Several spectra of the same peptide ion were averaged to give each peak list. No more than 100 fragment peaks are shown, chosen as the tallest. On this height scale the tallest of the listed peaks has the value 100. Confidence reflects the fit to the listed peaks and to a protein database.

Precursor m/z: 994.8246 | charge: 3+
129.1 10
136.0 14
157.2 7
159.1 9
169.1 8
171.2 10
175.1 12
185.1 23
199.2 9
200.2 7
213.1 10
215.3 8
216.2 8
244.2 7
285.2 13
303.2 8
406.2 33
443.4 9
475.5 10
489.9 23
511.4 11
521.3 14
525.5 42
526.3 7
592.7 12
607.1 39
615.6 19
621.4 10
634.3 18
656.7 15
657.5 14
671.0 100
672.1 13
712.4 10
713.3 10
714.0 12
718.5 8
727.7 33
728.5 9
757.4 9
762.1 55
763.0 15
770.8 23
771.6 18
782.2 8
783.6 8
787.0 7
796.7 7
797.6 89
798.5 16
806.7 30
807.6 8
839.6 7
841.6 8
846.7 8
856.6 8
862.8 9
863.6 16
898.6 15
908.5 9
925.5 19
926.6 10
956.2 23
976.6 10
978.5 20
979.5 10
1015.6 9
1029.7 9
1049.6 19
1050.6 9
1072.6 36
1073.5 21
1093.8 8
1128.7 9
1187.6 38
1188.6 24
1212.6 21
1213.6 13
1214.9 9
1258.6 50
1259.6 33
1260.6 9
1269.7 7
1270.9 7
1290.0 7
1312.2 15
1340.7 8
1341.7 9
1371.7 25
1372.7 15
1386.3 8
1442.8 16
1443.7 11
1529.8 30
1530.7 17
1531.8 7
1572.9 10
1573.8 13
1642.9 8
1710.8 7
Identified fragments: 671.0: b11 2+ | 797.6: y7 or b14-H2O 2+ | 762.1: b13-H2O 2+ | 1258.6: y11 | 525.5: b9 2+ | 607.1: b10 2+ | 1187.6: y10 | 1072.6: y9 | 406.2: y4 | 727.7: b12 2+ | 1259.6: y11 M+1 | 806.7: b14 2+ | 1529.8: y14 | 1371.7: y12 | 1188.6: y10 M+1 | 185.1: a2 | 956.2: b17 2+ | 489.9: b8 2+ | 770.8: b13 2+ | 1073.5: y9 M+1 | 1212.6: b10 | 978.5: b8 | 1049.6: b9 | 925.5: y8 | 634.3: y6 | 1530.7: y14 M+1 | 1442.8: y13 | 898.6: b16 2+ | 1372.7: y12 M+1 | 136.0: Y immonium | 521.3: y5 | 1213.6: b10 M+1 | 175.1: y1 | 1443.7: y13 M+1 | 213.1: b2 | 712.4: b6 | 979.5: b8 M+1 | 926.6: y8 M+1 | 1050.6: b9 M+1 | 1029.7: b18 2+ | 443.4: b4 | 1642.9: y15 | 1093.8: b19 2+ | 1340.7: b11 | 841.6: b7 | 215.3: y2-NH3 | 157.2: y1-H2O
Best candidate: VIDDIREHAYQISALADFQYIDSSGR
Assignment confidence: very strong, 99%
Modified residues: none
Molecular formula: C131H200N36O44
Monoisotopic mass: 2981.4519 Da
Order taken from the database: V1-I2, I5-R6, S23-G25

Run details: Biological source: Zea mays. Fragmentation mode: HCD. MS2 resolution: low (0.5 m/z tolerance).